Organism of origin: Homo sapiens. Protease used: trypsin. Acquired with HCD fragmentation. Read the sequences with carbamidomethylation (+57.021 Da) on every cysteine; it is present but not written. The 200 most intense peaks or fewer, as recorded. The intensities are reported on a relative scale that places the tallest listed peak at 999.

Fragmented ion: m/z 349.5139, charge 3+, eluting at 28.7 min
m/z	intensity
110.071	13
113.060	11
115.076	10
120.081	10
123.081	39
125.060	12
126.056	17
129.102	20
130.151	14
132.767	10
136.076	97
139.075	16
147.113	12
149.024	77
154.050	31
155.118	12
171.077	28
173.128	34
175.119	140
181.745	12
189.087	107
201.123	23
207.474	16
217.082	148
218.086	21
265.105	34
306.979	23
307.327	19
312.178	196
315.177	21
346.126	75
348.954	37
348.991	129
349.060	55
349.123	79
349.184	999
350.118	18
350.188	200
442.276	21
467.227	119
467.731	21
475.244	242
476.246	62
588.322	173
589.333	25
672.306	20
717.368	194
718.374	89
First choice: LSEELYHR
Assignment confidence: high, 99%
Molecular formula: C46H71N13O15
Monoisotopic mass: 1045.5193 Da
Matched intensity: 46%
Bond coverage: 7 of 7
Precursor neutral mass: 1045.520 Da
Stretches of unproven order: none
Interpreted peaks: Imm-H = 110.071; Imm-Y = 136.076; a2 = 173.128; y1 = 175.119; internal SE-CO = 189.087; b2 = 201.123; internal SE = 217.082; internal SE isotope = 218.086; y2 = 312.178; internal SEE = 346.126; y7++ = 467.227; y7++ isotope = 467.731; y3 = 475.244; y3 isotope = 476.246; y4 = 588.322; y5 = 717.368; y5 isotope = 718.374